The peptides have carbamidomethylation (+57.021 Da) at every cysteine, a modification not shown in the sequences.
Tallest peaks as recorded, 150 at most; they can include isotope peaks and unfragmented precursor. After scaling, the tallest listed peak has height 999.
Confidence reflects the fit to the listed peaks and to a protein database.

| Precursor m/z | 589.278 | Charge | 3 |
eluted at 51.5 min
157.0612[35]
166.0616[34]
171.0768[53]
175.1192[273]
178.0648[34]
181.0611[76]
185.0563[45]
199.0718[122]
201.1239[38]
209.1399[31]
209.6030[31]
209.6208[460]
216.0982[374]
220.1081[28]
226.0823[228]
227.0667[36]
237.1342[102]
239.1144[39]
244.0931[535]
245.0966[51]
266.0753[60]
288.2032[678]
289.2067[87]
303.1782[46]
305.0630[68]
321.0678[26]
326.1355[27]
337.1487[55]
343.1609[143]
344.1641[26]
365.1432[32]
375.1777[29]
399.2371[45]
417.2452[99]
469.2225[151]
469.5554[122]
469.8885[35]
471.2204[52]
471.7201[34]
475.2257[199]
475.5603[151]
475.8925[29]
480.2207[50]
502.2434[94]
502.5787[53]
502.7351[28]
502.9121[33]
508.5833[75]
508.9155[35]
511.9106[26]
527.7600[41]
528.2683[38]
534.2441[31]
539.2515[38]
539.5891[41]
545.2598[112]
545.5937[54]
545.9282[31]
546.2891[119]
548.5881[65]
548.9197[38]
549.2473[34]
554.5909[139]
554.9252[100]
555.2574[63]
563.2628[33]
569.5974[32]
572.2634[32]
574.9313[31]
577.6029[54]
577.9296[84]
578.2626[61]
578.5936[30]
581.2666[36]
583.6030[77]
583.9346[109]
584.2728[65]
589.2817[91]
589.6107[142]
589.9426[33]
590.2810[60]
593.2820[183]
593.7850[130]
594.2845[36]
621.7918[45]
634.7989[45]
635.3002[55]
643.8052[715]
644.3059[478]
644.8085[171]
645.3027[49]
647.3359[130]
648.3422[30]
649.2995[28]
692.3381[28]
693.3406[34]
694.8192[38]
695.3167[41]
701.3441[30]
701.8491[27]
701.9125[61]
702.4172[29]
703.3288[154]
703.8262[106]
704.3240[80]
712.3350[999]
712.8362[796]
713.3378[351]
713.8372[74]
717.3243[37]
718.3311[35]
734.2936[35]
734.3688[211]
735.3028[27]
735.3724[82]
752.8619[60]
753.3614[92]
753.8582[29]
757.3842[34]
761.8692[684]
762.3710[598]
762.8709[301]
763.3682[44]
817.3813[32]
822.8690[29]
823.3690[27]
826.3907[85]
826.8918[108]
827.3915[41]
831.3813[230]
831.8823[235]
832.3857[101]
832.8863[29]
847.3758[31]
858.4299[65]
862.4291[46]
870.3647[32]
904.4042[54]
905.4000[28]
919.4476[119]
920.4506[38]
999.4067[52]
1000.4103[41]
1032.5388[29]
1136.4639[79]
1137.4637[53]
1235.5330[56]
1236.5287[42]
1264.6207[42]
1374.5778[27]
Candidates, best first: no confident match

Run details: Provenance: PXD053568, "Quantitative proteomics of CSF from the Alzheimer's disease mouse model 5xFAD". The sample was obtained from Mus musculus. Sample details: material: cerebrospinal fluid. The peptides result from digestion with trypsin. MS2 spectra: HCD, acquired on Q Exactive HF.